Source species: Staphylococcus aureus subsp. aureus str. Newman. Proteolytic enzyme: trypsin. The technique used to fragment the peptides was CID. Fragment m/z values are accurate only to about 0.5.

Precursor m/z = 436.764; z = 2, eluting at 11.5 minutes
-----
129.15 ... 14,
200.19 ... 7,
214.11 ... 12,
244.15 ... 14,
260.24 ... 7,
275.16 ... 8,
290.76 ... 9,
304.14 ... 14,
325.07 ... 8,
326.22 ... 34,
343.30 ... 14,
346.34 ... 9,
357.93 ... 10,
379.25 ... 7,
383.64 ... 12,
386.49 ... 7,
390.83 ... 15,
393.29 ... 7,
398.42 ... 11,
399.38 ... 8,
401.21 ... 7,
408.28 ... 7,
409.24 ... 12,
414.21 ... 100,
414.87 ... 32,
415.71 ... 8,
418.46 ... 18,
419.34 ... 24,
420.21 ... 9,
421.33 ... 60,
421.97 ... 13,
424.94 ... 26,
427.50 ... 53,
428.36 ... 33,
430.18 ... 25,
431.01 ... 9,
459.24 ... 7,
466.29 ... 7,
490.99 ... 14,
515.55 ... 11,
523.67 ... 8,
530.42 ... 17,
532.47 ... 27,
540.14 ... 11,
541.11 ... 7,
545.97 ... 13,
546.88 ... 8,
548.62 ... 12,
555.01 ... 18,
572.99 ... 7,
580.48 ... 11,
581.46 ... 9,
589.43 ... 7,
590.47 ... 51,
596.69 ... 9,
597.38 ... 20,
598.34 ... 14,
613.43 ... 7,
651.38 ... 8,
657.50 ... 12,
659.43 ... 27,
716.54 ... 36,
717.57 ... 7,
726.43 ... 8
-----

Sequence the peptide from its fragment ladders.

The precursor appears at m/z 436.764 with charge 2+; its neutral mass is 871.513 Da.

The y series goes from the C-terminus, and its starting value is water plus a proton (19.018):
y2 275.16: +256.14 = a mass that would fit K/Q + K/Q
y3 346.34: +71.18 = A
y4 459.24: +112.90 = L/I
y5 530.42: +71.18 = A
y6 659.43: +129.01 = E
y7 716.54: +57.11 = G
From: last y ion; to: whole peptide (MH+); difference: 155.98 = V with the terminal +57.02

b-ion ladder, read starting at the N-terminus, from a single proton (1.007):
b2 214.11: +213.10 = possibly G + R, or N + V (order not shown)
b3 343.30: +129.19 = E
b4 414.21: +70.91 = A
b? 726.43: +312.22 = a mass that would fit R + R
Going from the last b ion to the whole peptide (MH+ minus water): 128.08 = K/Q

Between the cleavages of b 726.43 and y 275.16, by the precursor mass: 128.06 = K/Q

The matching peptide is (cam)-VGEAIAKK; 871.513 Da is its calculated mass. The mass differences alone cannot distinguish L from I or K from Q.

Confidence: good, 85%
Marked peaks: b4 414.21; precursor-H2O^2+ 427.50; y7 716.54; y6 659.43; y5 530.42; a1 or y1-H2O 129.15; b3 343.30; b2 214.11; y3 346.34; y2 275.16; b3-H2O 325.07; b7 726.43; y7 isotope 717.57; y4 459.24